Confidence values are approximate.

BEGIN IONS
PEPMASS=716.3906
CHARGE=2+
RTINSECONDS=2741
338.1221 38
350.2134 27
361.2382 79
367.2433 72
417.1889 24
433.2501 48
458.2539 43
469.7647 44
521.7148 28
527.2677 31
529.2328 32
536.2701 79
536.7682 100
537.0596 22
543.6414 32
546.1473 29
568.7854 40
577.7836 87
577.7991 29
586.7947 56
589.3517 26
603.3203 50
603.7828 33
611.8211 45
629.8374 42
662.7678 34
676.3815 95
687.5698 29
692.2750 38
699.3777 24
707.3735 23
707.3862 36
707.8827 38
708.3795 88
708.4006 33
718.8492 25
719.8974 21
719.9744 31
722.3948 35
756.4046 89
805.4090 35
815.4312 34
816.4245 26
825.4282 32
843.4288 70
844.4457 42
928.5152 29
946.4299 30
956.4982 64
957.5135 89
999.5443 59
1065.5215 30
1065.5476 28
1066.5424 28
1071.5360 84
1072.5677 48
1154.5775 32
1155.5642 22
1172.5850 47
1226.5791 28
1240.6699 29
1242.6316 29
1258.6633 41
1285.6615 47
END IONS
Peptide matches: {"PLRPYESLDTLK": "99%"}
PTMs: none
Molecular formula: C65H106N16O20
Mass error: -7.2 ppm
Explained intensity: 49%
Bonds covered: 8 of 11
Observed mass: 1430.767 Da
Interpreted peaks:
- 361.2382: y3 +TLK
- 589.3517: y5 +LD
- 676.3815: y6 +S
- 805.4090: y7 +E
- 1065.5476: y9 +PY
- 367.2433: b3 +PLR
- 756.4046: b6 +PYE
- 843.4288: b7 +S
- 956.4982: b8 +L
- 1071.5360: b9 +D
- 536.2701: b9++
- 1172.5850: b10 +T
- 586.7947: b10++
- 1285.6615: b11 +L
- 458.2539: y4-H2O
- 350.2134: b3-NH3
- 825.4282: b7-H2O
- 527.2677: b9-H2O++
- 1154.5775: b10-H2O
- 1155.5642: b10-NH3
- 577.7991: b10-H2O++
- 815.4312: a7
- 928.5152: a8
- 707.3862: precursor-H2O++
- 707.8827: precursor-NH3++
- 536.7682: b9++ isotope
- 1066.5424: y9 isotope

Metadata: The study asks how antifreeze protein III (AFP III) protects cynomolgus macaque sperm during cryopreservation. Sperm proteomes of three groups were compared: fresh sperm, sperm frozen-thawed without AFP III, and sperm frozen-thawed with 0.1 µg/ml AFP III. Sample details: organism: Macaca fascicularis; material: sperm. Protein cleavage by trypsin. The instrument in this experiment was timsTOF Pro.